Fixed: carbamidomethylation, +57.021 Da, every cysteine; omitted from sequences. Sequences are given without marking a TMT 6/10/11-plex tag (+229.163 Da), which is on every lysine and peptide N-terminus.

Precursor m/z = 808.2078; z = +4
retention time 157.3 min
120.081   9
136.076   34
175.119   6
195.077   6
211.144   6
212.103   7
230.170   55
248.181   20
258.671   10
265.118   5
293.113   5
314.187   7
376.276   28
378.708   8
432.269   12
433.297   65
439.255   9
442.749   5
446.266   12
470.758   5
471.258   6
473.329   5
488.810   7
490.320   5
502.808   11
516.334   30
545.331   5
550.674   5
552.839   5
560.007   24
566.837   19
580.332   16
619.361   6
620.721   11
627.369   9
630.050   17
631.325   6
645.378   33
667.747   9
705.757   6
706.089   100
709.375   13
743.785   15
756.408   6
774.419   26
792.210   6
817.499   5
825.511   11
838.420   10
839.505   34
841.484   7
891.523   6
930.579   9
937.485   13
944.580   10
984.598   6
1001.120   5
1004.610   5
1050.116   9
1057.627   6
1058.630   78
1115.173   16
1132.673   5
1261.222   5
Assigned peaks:
- y1, 376.276
- y2, 433.297
- y3, 580.332
- y4, 709.375
- y5, 838.420
- b5, 891.523
- b5++, 446.266
- b6, 1004.610
- b6++, 502.808
- b7, 1132.673
- b7++, 566.837
- b10++, 839.505
- b10+++, 560.007
- b12++, 944.580
- b12+++, 630.050
- b13++, 1001.120
- b13+++, 667.747
- b14++, 1058.630
- b14+++, 706.089
- b15++, 1115.173
- b15+++, 743.785
- b17++, 1261.222
- y3-CH4SO, 516.334
- y4-CH4SO, 645.378
- y5-CH4SO, 774.419
- y6-CH4SO, 937.485
- b14-NH3++, 1050.116
- prec-CH4SO++++, 792.210
- internal PI, 211.144
- internal TY, 265.118
- internal YE, 293.113
- internal PIID, 439.255
- immonium Y, 136.076
- cleaved tag, 230.170
Peptide: RIQTYLQSTKPIIDLYEEM(ox)GK (confident)
Elemental formula: C137[13C]12H244N31[15N]3O42S; Monoisotopic mass: 3228.8037 Da; Error: -0.5 ppm; Matched intensity: 77%; Bonds covered: 13 of 20; Source protein: UMP-CMP kinase (CMPK1, P30085); Residues: 151-171; Protein's organism: Homo sapiens; Stretches of unproven order: R1-Y5, S8-K10, P11-I12

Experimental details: The biological material was derived from Homo sapiens. Sample details: material: lung tissue; clinical group: never-smoker lung adenocarcinoma without EGFR or ALK alteration; extract: tryptic peptides, high-pH reversed-phase fraction, global proteome; fraction: 14. Enzyme used for proteolysis: trypsin. Data were collected with HCD fragmentation on Q Exactive.